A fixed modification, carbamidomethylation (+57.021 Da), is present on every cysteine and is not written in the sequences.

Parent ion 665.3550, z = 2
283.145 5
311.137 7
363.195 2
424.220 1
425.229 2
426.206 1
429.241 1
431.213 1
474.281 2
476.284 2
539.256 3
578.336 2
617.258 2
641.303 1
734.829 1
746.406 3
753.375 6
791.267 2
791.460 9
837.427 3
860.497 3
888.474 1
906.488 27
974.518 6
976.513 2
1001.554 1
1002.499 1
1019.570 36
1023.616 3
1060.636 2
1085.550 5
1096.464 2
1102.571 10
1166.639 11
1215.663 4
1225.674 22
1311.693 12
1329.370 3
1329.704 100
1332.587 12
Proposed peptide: YFLDK(hib)TLTSR (90%)
Theoretical neutral mass: 1328.6976 Da
Precursor error: -1.6 ppm
Intensity explained: 67%
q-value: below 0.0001
Protein match: Branched-chain alpha-ketoacid dehydrogenase kinase (Bckdk, O55028)
Position in protein: 188-197
Species: Mus musculus
Order not shown by the fragments: T8-R10
Annotated peaks:
283.145 5 a2
311.137 7 b2
363.195 2 y3
424.220 1 b3
425.229 2 unassigned
426.206 1 unassigned
429.241 1 unassigned
431.213 1 DK(hib)T internal
474.281 2 unassigned
476.284 2 y4
539.256 3 b4
578.336 2 unassigned
617.258 2 unassigned
641.303 1 unassigned
734.829 1 unassigned
746.406 3 unassigned
753.375 6 b5
791.267 2 unassigned
791.460 9 y6
837.427 3 unassigned
860.497 3 unassigned
888.474 1 y7-H2O
906.488 27 y7
974.518 6 unassigned
976.513 2 unassigned
1001.554 1 y8-H2O
1002.499 1 unassigned
1019.570 36 y8
1023.616 3 unassigned
1060.636 2 unassigned
1085.550 5 unassigned
1096.464 2 unassigned
1102.571 10 unassigned
1166.639 11 y9
1215.663 4 unassigned
1225.674 22 unassigned
1311.693 12 unassigned
1329.370 3 unassigned
1329.704 100 p
1332.587 12 unassigned

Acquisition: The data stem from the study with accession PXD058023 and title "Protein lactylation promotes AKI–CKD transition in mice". The analysed material came from Mus musculus. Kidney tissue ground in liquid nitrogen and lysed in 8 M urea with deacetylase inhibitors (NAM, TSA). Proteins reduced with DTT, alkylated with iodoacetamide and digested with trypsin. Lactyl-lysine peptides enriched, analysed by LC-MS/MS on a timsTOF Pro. Sample conditions: material: kidney. The enzyme used for digestion was trypsin. What were the spectra measured on? timsTOF Pro. Fragment m/z values are singly charged equivalents where a charge could be assigned, and as recorded otherwise.